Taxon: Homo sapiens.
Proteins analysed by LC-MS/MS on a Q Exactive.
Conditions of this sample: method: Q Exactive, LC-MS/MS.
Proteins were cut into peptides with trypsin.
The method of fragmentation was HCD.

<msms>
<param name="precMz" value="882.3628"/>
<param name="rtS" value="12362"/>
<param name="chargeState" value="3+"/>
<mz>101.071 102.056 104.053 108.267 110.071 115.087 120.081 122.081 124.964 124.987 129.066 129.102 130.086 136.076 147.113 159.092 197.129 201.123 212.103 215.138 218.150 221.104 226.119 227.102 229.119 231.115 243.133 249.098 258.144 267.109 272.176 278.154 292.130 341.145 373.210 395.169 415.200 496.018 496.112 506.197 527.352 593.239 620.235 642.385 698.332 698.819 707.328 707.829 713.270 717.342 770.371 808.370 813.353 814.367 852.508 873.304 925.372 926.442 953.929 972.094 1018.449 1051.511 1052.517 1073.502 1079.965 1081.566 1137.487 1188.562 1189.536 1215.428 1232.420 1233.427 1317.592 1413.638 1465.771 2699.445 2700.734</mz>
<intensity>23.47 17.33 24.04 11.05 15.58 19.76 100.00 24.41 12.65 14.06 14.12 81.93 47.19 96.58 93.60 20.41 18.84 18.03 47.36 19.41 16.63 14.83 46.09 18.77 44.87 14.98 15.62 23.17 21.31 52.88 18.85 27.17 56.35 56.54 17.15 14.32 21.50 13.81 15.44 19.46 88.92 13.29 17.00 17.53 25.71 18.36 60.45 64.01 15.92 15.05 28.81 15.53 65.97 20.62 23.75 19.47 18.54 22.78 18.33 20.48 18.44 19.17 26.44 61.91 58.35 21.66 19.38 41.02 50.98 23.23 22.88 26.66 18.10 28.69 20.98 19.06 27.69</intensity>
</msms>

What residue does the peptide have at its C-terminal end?
Lysine (K).

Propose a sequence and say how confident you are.
EHQESM(ox)DMNNPQDFIDC(cam)FLMK 90%; alternatively EHQESMDM(ox)NNPQDFIDC(cam)FLMK 10%
Positional isomers that this scan does not fully resolve.

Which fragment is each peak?
101.071: imm. Q, 102.056: a1, 104.053: imm. M, 110.071: imm. H, 120.081: imm. F, 129.102: y1-H2O, 130.086: y1-NH3, 147.113: y1, 249.098: b2-H2O, 267.109: b2, 278.154: y2, 341.145: internal PQD, 395.169: b3, 506.197: b4-H2O, 593.239: b5-H2O, 698.332: y5, 698.819: y11-NH3^2, 707.328: y11^2, 707.829: y11^2 M+1, 813.353: y6, 873.304: b7, 926.442: y7, 1073.502: y8, 1188.562: y9, 1215.428: b10-NH3, 1232.420: b10, 1233.427: b10 M+1, 1413.638: y11

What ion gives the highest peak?
m/z 120.081 is imm. F: the immonium ion of phenylalanine.

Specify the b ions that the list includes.
b2, b3, b7 and b10.

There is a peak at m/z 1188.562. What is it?
You are looking at y9 at m/z 1188.562, which corresponds to the last 9 residues (DFIDCFLMK), charge 1+.